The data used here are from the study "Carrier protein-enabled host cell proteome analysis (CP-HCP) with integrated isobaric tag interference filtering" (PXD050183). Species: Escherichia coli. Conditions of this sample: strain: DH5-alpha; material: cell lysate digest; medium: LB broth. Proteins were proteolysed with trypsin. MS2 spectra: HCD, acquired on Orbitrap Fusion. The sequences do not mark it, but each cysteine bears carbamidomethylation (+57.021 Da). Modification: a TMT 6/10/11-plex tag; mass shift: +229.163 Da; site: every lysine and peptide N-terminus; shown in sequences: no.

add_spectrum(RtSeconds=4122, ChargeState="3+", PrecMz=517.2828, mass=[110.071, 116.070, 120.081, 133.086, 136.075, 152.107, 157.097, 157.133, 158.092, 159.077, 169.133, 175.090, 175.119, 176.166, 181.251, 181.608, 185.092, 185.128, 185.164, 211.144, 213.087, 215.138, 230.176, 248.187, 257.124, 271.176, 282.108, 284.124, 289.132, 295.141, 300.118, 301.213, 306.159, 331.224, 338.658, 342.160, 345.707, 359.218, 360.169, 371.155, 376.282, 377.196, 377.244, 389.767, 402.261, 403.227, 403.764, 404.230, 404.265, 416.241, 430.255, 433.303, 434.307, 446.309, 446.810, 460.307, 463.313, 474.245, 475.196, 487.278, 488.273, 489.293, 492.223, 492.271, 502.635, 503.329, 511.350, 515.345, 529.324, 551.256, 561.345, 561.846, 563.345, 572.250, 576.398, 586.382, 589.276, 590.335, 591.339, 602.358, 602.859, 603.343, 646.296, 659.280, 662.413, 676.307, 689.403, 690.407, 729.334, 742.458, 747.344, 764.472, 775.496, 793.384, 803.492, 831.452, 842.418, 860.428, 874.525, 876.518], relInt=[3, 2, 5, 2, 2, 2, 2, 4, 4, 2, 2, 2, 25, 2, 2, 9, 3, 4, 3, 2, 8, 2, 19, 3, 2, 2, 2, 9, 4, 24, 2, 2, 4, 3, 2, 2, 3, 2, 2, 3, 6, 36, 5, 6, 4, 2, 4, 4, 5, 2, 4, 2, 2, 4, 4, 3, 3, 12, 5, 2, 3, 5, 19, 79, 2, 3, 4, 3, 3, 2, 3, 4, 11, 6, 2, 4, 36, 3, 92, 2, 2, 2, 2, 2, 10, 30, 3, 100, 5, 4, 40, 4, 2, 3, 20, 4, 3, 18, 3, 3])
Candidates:
1. FDVVIASPDAMR [almost certain]
Modified residues: only the fixed ones
Molecular formula: C66[13C]4H113N16[15N]O20S
Monoisotopic mass: 1548.8173 Da
Precursor error: +6.0 ppm
Explained intensity: 62%
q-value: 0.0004
Precursor neutral mass: 1548.827 Da
Stretches of unproven order: F1-V3
What each peak is: 120.081 -> imm(F); 157.097 -> int(SP-CO); 157.133 -> int(IA-CO); 158.092 -> y1-NH3; 159.077 -> int(AS); 175.119 -> y1; 185.092 -> int(SP); 185.128 -> int(IA); 213.087 -> int(PD); 282.108 -> int(SPD-H2O); 284.124 -> int(PDA); 289.132 -> y2-NH3; 295.141 -> y5++; 300.118 -> int(SPD); 306.159 -> y2; 338.658 -> y6++; 360.169 -> y3-NH3; 371.155 -> int(ASPD); 377.196 -> y3; 475.196 -> y4-NH3; 492.223 -> y4; 572.250 -> y5-NH3; 589.276 -> y5; 591.339 -> b3; 659.280 -> y6-NH3; 676.307 -> y6; 690.407 -> b4; 729.334 -> y7-H2O; 747.344 -> y7; 775.496 -> a5; 803.492 -> b5; 842.418 -> y8-H2O; 860.428 -> y8; 874.525 -> b6